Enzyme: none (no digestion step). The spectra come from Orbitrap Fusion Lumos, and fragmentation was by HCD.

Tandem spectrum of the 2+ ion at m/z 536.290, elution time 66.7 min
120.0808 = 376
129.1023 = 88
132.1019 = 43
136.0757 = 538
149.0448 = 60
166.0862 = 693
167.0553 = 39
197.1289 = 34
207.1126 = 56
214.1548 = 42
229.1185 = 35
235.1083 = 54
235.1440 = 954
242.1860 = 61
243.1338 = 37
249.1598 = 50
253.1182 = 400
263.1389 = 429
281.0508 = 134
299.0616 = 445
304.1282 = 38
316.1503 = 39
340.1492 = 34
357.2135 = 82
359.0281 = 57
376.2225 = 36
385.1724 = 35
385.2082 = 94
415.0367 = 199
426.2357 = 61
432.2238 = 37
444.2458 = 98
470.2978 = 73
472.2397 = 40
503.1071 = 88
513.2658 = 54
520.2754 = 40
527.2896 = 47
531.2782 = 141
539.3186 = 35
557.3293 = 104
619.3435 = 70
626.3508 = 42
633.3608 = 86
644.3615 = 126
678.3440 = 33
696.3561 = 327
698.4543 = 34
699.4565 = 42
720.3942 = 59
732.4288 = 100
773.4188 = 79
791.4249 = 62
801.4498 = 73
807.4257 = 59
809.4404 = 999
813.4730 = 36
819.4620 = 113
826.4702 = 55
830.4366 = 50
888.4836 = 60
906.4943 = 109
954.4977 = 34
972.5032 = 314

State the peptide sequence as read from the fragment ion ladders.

Taking the precursor at m/z 536.290 with its charge of 2+, we get a neutral mass of 1070.565 Da.

From the C-terminus, the y series, with water plus one proton (19.018) as its origin:
y1 166.0862: +147.0684 = F
y2 253.1182: +87.0320 = S
y3 340.1492: +87.0310 = S
y(n) 696.3561: +356.2069 = an unresolved gap
y(n) 809.4404: +113.0843 = L/I
y(n) 972.5032: +163.0628 = Y
Subtracting the last y ion from MH+: 99.07 = V

b ions: N-terminus first, starting mass one proton (1.007):
b2 263.1389: +262.1316 = a gap (could be V + Y, in either order)
b3 376.2225: +113.0836 = L/I
b5 619.3435: +243.1210 = a gap (could be D + K, or R + S, in either order)
b6 732.4288: +113.0853 = L/I
b7 819.4620: +87.0332 = S
b8 906.4943: +87.0323 = S
From the last b ion to the whole peptide (MH+ - H2O): 147.07 = F

Result: VYL(243.1210 Da)LSSF, incomplete where a mass is shown. Each L may be isoleucine.

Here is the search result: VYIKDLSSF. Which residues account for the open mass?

243.1210: KD, 243.122 by calculation
The peptide's calculated mass is 1070.565 Da.

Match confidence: 99%
Explained peaks:
120.0808 imm F
136.0757 imm Y
166.0862 y1
229.1185 internal-DL
235.1083 y2-H2O
235.1440 a2
242.1860 internal-IK
253.1182 y2
263.1389 b2
316.1503 internal-DLS
340.1492 y3
357.2135 internal-IKD
376.2225 b3
444.2458 internal-KDLS
470.2978 internal-IKDL
520.2754 internal-YIKD
527.2896 parent-H2O^2
619.3435 b5
678.3440 y6-H2O
696.3561 y6
732.4288 b6
791.4249 y7-H2O
801.4498 b7-H2O
809.4404 y7
819.4620 b7
888.4836 b8-H2O
906.4943 b8
954.4977 y8-H2O
972.5032 y8